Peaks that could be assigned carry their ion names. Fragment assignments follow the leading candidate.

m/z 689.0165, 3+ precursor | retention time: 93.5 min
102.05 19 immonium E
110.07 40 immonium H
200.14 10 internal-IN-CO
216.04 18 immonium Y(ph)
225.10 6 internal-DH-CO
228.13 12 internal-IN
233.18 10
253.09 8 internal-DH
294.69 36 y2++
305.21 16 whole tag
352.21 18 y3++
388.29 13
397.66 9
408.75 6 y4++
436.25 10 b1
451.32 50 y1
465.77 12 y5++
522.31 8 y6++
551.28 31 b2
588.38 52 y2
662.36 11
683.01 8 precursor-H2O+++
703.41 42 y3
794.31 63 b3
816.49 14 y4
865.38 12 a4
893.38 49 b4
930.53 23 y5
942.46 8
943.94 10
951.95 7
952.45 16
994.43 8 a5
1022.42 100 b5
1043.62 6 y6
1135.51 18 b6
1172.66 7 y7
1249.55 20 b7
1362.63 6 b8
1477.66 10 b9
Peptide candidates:
#1 [TMTpro]-MDY[Phospho]VEINIDHK[TMTpro] | 99%
Chemical formula: C76[13C]14H144N17[15N]4O29PS
Calculated monoisotopic mass: 2064.0248 Da
Error: +1.4 ppm
Explained intensity: 90%
Bond coverage: 10 of 10
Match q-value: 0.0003
Taxon: Homo sapiens
Order not shown by the fragments: none

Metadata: The sample is from Homo sapiens. Sample conditions: material: cultured cancer cells; medium: RPMI-1640 with 10% FBS; extract: phosphotyrosine peptide immunoprecipitation then Fe-NTA enrichment. Proteolysis: trypsin. Peptides were fragmented with HCD and the spectra were recorded on Orbitrap Exploris 480.